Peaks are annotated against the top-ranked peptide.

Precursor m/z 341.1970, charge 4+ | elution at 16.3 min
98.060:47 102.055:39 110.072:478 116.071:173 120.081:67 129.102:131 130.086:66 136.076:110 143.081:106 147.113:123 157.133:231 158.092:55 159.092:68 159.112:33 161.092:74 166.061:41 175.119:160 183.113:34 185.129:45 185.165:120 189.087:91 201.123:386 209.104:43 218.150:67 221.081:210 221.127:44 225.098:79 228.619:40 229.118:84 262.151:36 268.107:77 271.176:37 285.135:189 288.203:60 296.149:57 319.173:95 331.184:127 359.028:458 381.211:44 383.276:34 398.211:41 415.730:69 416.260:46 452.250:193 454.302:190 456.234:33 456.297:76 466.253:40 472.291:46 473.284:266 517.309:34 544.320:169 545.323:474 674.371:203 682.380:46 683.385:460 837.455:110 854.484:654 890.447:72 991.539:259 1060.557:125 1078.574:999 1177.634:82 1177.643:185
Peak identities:
175.119 y1 +R
262.151 y2 +S
472.291 y4 +PL
854.484 y7 +PRE
991.539 y8 +H
331.184 y8^3
1078.574 y9 +S
1177.643 y10 +V
185.129 b2 +AL
158.092 y1-NH3
837.455 y7-NH3
1060.557 y9-H2O
157.133 a2
102.055 imm E
110.072 imm H
Peptide: ALVSHPREPLSR (99%)
Mods: none
Chemical formula: C59H100N20O17
Theoretical neutral mass: 1360.7575 Da
Intensity explained: 38%
Bonds covered: 7 of 11

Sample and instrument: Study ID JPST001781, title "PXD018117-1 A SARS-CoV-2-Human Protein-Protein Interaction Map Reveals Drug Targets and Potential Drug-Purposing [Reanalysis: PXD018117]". Affinity-purification mass spectrometry was used to map physical interactions between 26 SARS-CoV-2 proteins, used as baits, and human host proteins in cultured human cells, to find druggable host factors. Peptides were generated by digestion with trypsin. Acquired on Q Exactive Plus.